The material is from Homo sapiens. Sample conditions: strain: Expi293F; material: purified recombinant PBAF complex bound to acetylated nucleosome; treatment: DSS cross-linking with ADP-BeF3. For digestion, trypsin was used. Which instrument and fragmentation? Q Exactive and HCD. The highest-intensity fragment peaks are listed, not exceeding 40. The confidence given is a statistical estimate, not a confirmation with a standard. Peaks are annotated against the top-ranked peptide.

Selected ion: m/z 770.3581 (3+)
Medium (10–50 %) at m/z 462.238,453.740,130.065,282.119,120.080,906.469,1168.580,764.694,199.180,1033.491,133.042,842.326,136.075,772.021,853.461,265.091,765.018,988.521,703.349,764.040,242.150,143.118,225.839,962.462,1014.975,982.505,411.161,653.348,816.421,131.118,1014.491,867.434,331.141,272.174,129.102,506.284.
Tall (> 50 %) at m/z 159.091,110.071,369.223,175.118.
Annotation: 110.071 [imm(H)], 120.080 [imm(F)], 159.091 [imm(W)], 175.118 [y1], 272.174 [y2], 282.119 [b2], 369.223 [y3], 411.161 [b3], 506.284 [y4], 653.348 [y5], 842.326 [b8], 853.461 [y7], 982.505 [y8], 1168.580 [y9]
Ranking: {"(cam)-SHEGTSGEWIWESLFHPPR": "weak", "SH(cam)EGTSGEWIWESLFHPPR": "very weak"}
The peaks do not settle the modification site.